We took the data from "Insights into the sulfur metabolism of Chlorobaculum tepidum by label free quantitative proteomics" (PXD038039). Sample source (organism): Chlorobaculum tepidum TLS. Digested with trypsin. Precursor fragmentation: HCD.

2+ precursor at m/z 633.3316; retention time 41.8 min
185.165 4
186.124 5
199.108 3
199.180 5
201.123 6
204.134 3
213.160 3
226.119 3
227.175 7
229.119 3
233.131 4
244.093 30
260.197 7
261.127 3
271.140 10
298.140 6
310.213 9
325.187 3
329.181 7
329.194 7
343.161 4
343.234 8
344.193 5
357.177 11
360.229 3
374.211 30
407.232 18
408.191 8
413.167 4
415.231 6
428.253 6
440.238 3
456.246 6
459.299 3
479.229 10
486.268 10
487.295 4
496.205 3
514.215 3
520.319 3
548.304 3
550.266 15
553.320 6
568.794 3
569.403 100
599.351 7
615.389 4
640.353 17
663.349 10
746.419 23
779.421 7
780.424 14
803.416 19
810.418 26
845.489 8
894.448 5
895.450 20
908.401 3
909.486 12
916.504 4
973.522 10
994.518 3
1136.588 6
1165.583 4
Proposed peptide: GADLVFIAAGM[Oxidation]GK
Certainty: 99%
Competing matches: none
Monoisotopic mass: 1264.6486 Da
Explained intensity: 35%
Backbone bonds with an ion: 8 of 12
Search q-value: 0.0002
Observed mass: 1264.649 Da
Residues the ladder does not order: G1-D3, G10-M11, G12-K13
Identified fragments: y2-H2O+ 186.124, y2+ 204.134, b3+ 244.093, a4+ 329.181, y4-CH4SO+ 344.193, b4+ 357.177, internal LVF 360.229, y4+ 408.191, y5-CH4SO+ 415.231, a5+ 428.253, b5+ 456.246, y5+ 479.229, y6-CH4SO+ 486.268, y6+ 550.266, y7-CH4SO+ 599.351, y7+ 663.349, y8-CH4SO+ 746.419, y8+ 810.418, y9-CH4SO+ 845.489, y9+ 909.486